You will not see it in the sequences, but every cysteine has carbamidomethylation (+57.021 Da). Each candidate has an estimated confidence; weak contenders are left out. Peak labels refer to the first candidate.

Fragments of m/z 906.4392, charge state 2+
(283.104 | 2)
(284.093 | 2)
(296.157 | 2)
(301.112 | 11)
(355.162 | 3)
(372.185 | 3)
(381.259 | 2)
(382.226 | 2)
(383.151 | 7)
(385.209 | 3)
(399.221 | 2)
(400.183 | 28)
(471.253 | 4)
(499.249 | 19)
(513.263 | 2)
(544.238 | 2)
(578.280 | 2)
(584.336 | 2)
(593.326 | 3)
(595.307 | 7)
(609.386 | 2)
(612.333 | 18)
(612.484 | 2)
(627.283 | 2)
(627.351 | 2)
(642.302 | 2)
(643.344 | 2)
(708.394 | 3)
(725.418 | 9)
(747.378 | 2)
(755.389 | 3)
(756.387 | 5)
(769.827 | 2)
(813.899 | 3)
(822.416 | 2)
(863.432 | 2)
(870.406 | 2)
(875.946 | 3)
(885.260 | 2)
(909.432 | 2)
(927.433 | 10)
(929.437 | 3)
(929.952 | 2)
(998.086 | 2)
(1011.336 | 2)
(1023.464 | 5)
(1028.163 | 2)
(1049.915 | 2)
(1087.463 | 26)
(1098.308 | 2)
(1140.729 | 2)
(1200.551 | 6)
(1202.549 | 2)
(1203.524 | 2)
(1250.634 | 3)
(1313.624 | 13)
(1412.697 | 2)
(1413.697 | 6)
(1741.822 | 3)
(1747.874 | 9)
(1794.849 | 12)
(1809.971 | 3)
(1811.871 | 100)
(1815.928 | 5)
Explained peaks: 283.104 b3-H2O, 301.112 b3, 372.185 a4, 383.151 b4-NH3, 385.209 internal ADVV, 400.183 b4, 471.253 a5, 499.249 b5, 544.238 y9^2, 584.336 a6, 595.307 b6-NH3, 612.333 b6, 642.302 y5, 708.394 b7-NH3, 725.418 b7, 747.378 y13-H2O^2, 755.389 y6, 756.387 y13^2, 813.899 y14^2, 863.432 y8-CH4SO, 870.406 y7, 909.432 y8-H2O, 927.433 y8, 1023.464 y9-CH4SO, 1087.463 y9, 1200.551 y10, 1313.624 y11, 1412.697 y12, 1811.871 parent
Suggested sequence: NADVVLLCGDLNM(+15.99)HPK (0.99)
Mods: oxidation on M13; Chemical formula: C76H126N22O25S2; Calculated mass: 1810.8706 Da; Cleavages seen: 10 of 15; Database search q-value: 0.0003; Measured neutral mass: 1810.864 Da; Residues whose order the peaks leave open: N1-A2, N12-K16

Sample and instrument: Origin (species): Mus musculus. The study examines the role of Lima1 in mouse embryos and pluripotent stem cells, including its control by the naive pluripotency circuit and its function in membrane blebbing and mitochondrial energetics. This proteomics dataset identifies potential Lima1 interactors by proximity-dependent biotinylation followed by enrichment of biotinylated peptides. Sample conditions: treatment: proximity-dependent biotinylation of Lima1 interactors; extract: anti-biotin antibody enrichment of biotinylated peptides. Peptides were generated by digestion with trypsin. Measured on timsTOF Pro. Fragments with a clear isotope pattern were recalculated as singly charged ions.